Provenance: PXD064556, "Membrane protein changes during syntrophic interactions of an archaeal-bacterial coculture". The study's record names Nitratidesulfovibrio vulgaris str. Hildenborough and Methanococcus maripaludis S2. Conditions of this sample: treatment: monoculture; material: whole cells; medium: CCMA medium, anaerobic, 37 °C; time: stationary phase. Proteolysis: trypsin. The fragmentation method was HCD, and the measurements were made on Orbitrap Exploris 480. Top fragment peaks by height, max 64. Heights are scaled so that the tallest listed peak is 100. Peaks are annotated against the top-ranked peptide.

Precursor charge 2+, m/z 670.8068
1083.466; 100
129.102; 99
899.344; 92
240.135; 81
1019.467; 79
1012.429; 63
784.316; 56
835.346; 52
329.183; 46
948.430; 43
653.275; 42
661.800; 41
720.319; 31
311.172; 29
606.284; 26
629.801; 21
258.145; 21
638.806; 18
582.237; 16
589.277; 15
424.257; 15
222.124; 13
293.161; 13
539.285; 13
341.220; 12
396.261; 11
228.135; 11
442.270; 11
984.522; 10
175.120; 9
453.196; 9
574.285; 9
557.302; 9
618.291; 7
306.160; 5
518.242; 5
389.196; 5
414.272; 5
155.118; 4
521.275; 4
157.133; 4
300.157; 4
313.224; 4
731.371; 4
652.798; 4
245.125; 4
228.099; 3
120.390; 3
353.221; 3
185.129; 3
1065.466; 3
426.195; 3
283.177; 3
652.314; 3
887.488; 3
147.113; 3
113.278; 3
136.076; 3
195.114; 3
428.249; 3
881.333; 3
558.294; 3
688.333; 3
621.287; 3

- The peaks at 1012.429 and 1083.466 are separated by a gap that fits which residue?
  Peak-to-peak difference 71.037; matches alanine (A), residue mass 71.037.

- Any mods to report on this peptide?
  Yes; oxidation on M9.

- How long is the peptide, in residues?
  11 residues in total.

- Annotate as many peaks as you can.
  y1 at 175.120 | y2 at 306.160 | y3 at 453.196 | y4 at 582.237 | y5 at 653.275 | y6 at 784.316 | y7 at 899.344 | y8 at 1012.429 | y9 at 1083.466 | y10^2 at 606.284 | b2 at 258.145 | b3 at 329.183 | b4 at 442.270 | b6 at 688.333 | y3-64 at 389.196 | y4-64 at 518.242 | y5-64 at 589.277 | y6-64 at 720.319 | y7-64 at 835.346 | y7-18 at 881.333 | y8-64 at 948.430 | y9-64 at 1019.467 | y10-64^2 at 574.285 | b2-18 at 240.135 | b3-18 at 311.172 | b4-18 at 424.257 | b5-18 at 539.285 | a4 at 414.272 | precursor-64^2 at 638.806 | precursor-18^2 at 661.800 | int(AL-28) at 157.133 | int(AL) at 185.129 | int(ALD) at 300.157 | int(KAL) at 313.224 | int(KALD) at 428.249

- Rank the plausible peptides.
  EKALDMAEM(ox)MR
Probability correct: 90%
Lower-ranked matches: EKALDMAEMM(ox)R (prob. 5%)
The doubt is over which residue is modified.

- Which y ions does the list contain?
  y1, y2, y3, y4, y5, y6, y7, y8, y9 and y10.

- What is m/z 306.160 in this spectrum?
  The peak at m/z 306.160 is assigned to y2, which represents the last 2 residues (MR), charge 1+.